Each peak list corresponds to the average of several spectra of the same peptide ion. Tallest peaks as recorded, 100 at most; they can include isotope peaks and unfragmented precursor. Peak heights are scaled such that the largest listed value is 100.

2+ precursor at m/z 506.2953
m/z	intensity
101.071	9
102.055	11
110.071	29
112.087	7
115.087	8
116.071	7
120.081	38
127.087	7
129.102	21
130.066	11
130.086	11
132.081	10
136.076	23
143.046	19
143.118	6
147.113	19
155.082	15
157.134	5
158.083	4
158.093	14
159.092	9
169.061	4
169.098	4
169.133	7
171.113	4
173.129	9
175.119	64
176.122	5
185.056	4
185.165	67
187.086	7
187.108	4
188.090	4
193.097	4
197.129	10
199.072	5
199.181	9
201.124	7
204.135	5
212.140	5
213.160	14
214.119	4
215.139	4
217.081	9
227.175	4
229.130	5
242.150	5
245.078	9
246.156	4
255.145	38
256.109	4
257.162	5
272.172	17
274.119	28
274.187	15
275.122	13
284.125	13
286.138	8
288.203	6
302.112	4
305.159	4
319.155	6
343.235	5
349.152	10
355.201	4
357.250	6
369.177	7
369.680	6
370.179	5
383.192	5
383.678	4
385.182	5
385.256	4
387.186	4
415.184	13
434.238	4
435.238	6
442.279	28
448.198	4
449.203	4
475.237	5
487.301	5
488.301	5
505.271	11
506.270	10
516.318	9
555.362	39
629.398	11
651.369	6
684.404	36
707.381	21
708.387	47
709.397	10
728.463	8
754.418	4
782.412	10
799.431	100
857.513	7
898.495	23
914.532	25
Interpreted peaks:
mz,ion
102.06,immonium E
112.09,immonium R-NH3
127.09,a2
155.08,b2
158.09,y1-NH3
175.12,y1
176.12,y1 iso1
257.16,y2-NH3
274.19,y2
284.13,b3
355.20,a4
383.19,b4
516.32,y4
629.40,y5
728.46,y6
857.51,y7
914.53,y8
Match: PGEVILEVR (98%)
Modified residues: none
Calculated monoisotopic mass: 1010.5760 Da
Order not fixed by the main ion series: L6-E7
Probable co-eluting peptide: IVDEIGLPR, charge 2, m/z 506.30; its peaks: b2 213.16, y2 272.17, y3 385.26, y4 442.28, y5 555.36, y6 684.40, y7 799.43, y8 898.50

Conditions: Taxonomy: Escherichia coli. Precursor fragmentation: HCD.